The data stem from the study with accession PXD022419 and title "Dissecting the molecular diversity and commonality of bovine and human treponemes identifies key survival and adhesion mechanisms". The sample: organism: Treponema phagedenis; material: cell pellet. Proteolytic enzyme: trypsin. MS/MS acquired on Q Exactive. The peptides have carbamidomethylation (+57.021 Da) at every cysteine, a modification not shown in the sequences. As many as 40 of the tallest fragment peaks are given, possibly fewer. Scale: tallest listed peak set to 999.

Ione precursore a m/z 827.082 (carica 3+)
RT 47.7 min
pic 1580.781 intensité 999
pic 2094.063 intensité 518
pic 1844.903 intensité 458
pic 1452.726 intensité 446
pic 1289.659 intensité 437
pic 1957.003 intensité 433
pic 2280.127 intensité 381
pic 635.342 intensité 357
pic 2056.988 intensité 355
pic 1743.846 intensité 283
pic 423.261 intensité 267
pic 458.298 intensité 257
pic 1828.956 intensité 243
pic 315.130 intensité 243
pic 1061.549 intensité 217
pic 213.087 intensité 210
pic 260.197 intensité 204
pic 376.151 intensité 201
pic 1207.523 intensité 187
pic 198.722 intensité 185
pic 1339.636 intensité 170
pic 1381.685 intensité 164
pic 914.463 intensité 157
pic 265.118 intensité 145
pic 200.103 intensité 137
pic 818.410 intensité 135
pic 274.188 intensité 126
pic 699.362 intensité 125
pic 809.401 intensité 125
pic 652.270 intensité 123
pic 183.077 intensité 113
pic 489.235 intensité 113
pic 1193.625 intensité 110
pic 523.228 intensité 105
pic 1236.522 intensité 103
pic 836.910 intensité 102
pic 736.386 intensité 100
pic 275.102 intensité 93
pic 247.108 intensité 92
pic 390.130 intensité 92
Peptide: AQDAHEGIRPTYIQYTPDYLK (almost certain, 99%)
Modifications: none
Formula: C112H167N29O35
Theoretical neutral mass: 2478.2179 Da
Intensity explained: 69%
Backbone bonds with an ion: 12 of 20
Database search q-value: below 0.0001
Order taken from the database: A1-Q2, G7-Y12, P17-D18, L20-K21
Peaks accounted for: 260.197 y2 +LK; 423.261 y3 +Y; 635.342 y5 +PD; 736.386 y6 +T; 1957.003 y16; 2094.063 y17 +H; 2280.127 y19 +DA; 200.103 b2 +AQ; 315.130 b3 +D; 523.228 b5 +AH; 652.270 b6 +E; 1339.636 b12; 1452.726 b13 +I; 1580.781 b14 +Q; 1743.846 b15 +Y; 1844.903 b16 +T; 2056.988 b18 +PD; 183.077 b2-NH3; 213.087 internal PD; 247.108 internal TY-H2O; 265.118 internal TY; 376.151 internal PDY; 489.235 internal PDYL